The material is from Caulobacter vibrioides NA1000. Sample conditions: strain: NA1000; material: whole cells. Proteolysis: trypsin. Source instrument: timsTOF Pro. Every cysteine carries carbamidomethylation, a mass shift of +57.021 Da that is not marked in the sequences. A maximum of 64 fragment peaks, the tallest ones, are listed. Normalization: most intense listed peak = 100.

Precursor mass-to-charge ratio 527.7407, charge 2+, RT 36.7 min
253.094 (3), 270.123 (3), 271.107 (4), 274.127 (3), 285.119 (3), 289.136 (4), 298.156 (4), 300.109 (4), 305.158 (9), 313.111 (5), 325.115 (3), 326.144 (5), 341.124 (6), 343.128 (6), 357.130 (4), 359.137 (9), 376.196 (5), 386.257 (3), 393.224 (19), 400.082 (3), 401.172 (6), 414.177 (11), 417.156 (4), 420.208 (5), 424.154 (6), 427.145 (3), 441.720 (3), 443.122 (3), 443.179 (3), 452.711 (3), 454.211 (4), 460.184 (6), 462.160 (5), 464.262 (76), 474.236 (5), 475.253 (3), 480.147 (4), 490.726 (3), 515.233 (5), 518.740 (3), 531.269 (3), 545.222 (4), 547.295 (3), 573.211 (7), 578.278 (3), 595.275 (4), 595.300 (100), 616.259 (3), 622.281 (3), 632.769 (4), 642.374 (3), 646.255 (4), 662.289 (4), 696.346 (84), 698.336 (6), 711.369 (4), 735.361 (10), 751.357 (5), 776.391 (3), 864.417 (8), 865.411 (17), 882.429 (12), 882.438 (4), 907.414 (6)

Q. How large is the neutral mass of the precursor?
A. That works out to 1053.467 Da: (m/z − 1.00728) × 2.

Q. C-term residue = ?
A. Arginine, written R.

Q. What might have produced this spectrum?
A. {"GDWTMAAFR": "99%"}

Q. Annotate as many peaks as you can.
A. y5++ at 298.16, y2-NH3+ at 305.16, b3-H2O+ at 341.12, b3+ at 359.14, y3-NH3+ at 376.20, y3+ at 393.22, y7++ at 441.72, b4+ at 460.18, y4+ at 464.26, y8-NH3++ at 490.73, parent-H2O++ at 518.74, b5-H2O+ at 573.21, y5-NH3+ at 578.28, y5+ at 595.30, y6+ at 696.35, y7-H2O+ at 864.42, y7-NH3+ at 865.41, y7+ at 882.43

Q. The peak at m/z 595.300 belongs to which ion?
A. You are looking at y5+ at m/z 595.300, which corresponds to the last 5 residues (MAAFR), charge 1+.

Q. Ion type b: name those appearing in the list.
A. b3 and b4.